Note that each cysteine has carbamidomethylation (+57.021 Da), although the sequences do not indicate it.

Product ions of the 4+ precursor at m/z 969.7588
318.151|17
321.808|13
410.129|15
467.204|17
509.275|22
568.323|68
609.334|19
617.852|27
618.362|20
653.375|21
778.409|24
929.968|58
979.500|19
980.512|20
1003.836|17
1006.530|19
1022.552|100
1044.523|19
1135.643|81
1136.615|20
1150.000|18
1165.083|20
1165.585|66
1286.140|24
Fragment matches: y18++ = 929.968 | y19++ = 979.500 | y22++ = 1165.083 | y24++ = 1286.140 | b5 = 509.275 | b10 = 1022.552 | b11 = 1135.643
Leading candidate: VPTPNVSLVDLVAELNQEVTAEEVNAALKEAAEGDLK
How sure: low
Next best: n/a

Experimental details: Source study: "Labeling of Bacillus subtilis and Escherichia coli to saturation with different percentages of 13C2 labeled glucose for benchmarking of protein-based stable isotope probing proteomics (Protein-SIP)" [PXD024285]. The study covers Escherichia coli and Bacillus subtilis subsp. subtilis 6051-HGW. Conditions of this sample: strain: ATCC 6051; material: cells; medium: Bacillus minimal medium with glucose; treatment: glucose-2-13C labeling; dose: 0% 13C2 glucose (natural abundance). The digestion used trypsin. Run on Q Exactive Plus, fragmented with HCD.